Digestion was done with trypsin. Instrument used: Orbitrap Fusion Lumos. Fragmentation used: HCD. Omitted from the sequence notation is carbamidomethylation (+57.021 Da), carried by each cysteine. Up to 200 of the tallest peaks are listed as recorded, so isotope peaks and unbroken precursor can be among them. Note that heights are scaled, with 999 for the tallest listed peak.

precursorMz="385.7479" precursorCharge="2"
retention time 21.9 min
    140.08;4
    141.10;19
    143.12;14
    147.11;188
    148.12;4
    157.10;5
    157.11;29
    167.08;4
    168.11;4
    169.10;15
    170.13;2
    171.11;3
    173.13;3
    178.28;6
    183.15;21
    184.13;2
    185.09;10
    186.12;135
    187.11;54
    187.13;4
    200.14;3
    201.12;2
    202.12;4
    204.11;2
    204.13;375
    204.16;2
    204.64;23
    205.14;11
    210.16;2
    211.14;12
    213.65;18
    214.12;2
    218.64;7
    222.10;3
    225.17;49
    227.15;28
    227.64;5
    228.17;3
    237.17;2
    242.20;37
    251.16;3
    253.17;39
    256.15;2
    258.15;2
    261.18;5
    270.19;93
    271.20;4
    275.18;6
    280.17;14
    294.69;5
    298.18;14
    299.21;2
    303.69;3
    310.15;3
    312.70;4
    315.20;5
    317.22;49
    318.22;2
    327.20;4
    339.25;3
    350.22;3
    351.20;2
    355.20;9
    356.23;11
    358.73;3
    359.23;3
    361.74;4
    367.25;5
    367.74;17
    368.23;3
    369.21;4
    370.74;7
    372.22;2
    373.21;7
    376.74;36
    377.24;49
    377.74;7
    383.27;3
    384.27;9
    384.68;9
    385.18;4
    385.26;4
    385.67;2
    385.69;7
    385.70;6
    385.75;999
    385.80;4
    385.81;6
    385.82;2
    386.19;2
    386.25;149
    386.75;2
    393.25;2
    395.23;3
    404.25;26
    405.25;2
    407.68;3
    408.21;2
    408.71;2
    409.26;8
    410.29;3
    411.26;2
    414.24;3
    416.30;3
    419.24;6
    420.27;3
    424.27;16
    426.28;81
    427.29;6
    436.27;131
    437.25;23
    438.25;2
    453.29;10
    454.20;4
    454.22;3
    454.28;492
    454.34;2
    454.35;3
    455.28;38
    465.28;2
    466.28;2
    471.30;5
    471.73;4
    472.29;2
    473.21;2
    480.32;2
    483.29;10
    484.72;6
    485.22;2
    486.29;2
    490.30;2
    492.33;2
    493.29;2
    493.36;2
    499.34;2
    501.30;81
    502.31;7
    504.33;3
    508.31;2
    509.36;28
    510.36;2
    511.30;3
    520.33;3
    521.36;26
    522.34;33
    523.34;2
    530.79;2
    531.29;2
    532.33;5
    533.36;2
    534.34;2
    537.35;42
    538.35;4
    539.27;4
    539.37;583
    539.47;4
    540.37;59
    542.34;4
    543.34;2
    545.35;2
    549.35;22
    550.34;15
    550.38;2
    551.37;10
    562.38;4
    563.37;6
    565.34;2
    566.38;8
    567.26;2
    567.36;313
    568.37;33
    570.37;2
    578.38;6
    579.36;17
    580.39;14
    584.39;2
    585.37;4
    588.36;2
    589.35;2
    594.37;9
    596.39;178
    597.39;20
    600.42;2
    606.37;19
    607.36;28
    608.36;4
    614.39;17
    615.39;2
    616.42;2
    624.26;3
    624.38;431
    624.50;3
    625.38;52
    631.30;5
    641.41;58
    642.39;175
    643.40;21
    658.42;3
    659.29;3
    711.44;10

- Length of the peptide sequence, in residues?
  The peptide is 7 residues long.

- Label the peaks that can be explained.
  y_1 +K	147.11
y_2 +G	204.13
y_3 +L	317.22
y_4 +S	404.25
y_5 +P	501.30
y_5^2	251.16
y_6 +L	614.39
b_2 +RL	270.19
b_3 +P	367.25
b_4 +S	454.28
b_4^2	227.64
b_5 +L	567.36
b_6 +G	624.38
b_6^2	312.70
y_2-H2O	186.12
y_2-NH3	187.11
y_3-H2O	299.21
y_5-H2O	483.29
b_2-NH3	253.17
b_3-NH3	350.22
b_4-H2O	436.27
b_4-NH3	437.25
b_4-H2O^2	218.64
b_5-H2O	549.35
b_5-NH3	550.34
b_5-H2O^2	275.18
b_6-H2O	606.37
b_6-NH3	607.36
b_6-H2O^2	303.69
a_2	242.20
a_3	339.25
a_4	426.28
a_5	539.37
a_6	596.39
precursor-H2O^2	376.74
precursor-NH3^2	377.24
precursor^2	385.75
internal-LG-CO	143.12
internal-PS-CO	157.10
internal-PS-H2O	167.08
internal-LG	171.11
internal-SL-CO	173.13
internal-LP-CO	183.15
internal-PS	185.09
internal-SL	201.12
internal-LP	211.14
internal-SLG	258.15
internal-LPS-H2O	280.17
internal-LPS	298.18
internal-PSLG	355.20
internal-LPSL	411.26
y_1 iso1	148.12
y_2-H2O iso1	187.13
y_2 iso1	205.14
b_2 iso1	271.20
y_3 iso1	318.22
precursor-NH3^2 iso1	377.74
y_4 iso1	405.25
a_4 iso1	427.29
b_4-NH3 iso1	438.25
b_4 iso1	455.28
y_5 iso1	502.31
a_5 iso1	540.37
b_5 iso1	568.37
a_6 iso1	597.39
b_6-NH3 iso1	608.36
y_6 iso1	615.39
b_6 iso1	625.38

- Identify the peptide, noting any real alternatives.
  RLPSLGK
Probability: 0.99

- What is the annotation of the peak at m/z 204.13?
  At m/z 204.13: y_2, corresponding to the last 2 residues (GK), charge 1+.

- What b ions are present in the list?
  b2, b3, b4, b5 and b6.

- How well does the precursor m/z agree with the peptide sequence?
  Theoretical m/z 385.7478; mass error +0.3 ppm.